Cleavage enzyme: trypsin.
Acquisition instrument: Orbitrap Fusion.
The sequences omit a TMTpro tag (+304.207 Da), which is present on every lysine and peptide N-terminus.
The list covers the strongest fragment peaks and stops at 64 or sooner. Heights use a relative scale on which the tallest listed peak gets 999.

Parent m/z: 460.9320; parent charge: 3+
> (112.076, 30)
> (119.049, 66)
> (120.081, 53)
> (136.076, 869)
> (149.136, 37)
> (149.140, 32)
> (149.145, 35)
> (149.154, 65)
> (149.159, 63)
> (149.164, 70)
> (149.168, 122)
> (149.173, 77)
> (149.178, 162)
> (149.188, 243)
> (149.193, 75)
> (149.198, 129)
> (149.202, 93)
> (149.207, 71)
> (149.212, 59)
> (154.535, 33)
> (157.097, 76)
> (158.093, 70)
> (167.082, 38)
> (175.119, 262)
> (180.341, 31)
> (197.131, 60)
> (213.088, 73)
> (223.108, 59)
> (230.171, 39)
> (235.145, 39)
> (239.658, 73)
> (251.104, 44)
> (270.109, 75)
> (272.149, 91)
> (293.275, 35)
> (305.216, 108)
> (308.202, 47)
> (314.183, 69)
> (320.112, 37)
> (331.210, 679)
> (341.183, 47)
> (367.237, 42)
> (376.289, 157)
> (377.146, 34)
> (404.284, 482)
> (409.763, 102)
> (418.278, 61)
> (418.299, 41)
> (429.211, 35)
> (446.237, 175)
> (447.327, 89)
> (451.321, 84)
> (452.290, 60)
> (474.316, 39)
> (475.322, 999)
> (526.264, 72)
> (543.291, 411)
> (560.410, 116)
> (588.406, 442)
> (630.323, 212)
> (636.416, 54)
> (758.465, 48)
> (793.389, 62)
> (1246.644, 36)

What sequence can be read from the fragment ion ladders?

For the precursor at m/z 460.9320 in charge state 3+, the neutral mass is 1379.774 Da.

y series, C-terminal end first, starting from the mass of water plus a proton (19.018):
y1 175.119: +156.101 = R
y(n) 331.210: +156.091 = a gap that could be R, or G + V
y(n) 446.237: +115.027 = D
y(n) 543.291: +97.054 = P
y(n) 630.323: +87.032 = S
y(n) 793.389: +163.066 = Y
From the end of the y ladder to the whole peptide (MH+): 587.39 = a gap of unknown composition

b series, read from the N-terminus, starting from a proton (1.007):
b1 404.284: +403.277 = V with the terminal +304.21
b2 475.322: +71.038 = A
b3 588.406: +113.084 = L/I

That gives VALYSPD(156.091 Da)R; these steps do not settle the rest. Any L could be I.

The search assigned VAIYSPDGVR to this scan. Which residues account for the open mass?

GV accounts for the 156.091 gap (calc. 156.090).
Total: 1379.773 Da calculated, 1379.774 Da from the precursor.

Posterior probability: 99%
Fragment annotation:
| m/z | ion |
|---|---|
| 475.322 | b2 |
| 136.076 | Y immonium |
| 331.210 | y3 |
| 404.284 | b1 |
| 588.406 | b3 |
| 543.291 | y5 |
| 175.119 | y1 |
| 630.323 | y6 |
| 446.237 | y4 |
| 376.289 | a1 |
| 560.410 | a3 |
| 305.216 | cleaved tag |
| 272.149 | y5²⁺ |
| 447.327 | a2 |
| 157.097 | int GV |
| 270.109 | int PDG |
| 213.088 | int PD |
| 526.264 | y5-NH3 |
| 158.093 | y1-NH3 |
| 314.183 | y3-NH3 |
| 793.389 | y7 |
| 223.108 | int YS-CO |
| 251.104 | int YS |
| 429.211 | y4-NH3 |